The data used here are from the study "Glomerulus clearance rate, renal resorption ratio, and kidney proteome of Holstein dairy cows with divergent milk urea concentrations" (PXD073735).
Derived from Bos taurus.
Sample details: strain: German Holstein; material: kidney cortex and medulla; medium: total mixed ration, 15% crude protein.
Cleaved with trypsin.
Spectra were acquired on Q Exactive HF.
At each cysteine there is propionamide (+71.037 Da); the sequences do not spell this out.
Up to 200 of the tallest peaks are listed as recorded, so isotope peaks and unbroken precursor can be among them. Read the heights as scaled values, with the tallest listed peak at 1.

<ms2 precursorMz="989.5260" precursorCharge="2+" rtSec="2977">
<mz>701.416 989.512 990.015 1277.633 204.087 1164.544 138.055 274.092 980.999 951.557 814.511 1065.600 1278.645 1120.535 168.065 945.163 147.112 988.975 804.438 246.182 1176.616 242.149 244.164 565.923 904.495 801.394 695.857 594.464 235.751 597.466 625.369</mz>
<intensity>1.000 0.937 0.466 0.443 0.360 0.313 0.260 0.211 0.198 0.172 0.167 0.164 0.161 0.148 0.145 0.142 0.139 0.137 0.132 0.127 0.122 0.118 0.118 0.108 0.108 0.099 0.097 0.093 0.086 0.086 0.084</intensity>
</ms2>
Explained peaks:
147.112 y1 +K
246.182 y2 +V
701.416 y7
814.511 y8 +I
951.557 y9 +H
1065.600 y10 +N
804.438 y14^2+
242.149 b3 +VAA
1164.544 b10
1277.633 b11 +I
1176.616 y11-NH3
801.394 b15-H2O^2+
980.999 precursor-NH3^2+
1278.645 b11 iso1
Proposed peptide: VAAEWEVQNHIPSGTIVK (confidence 90%)
Matched intensity: 48%; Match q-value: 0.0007; Protein: Acyl-CoA dehydrogenase family member 10 (LOC511425, A0AAA9TJ26); Order not shown by the fragments: V1-A3, W5-Q8, P12-I16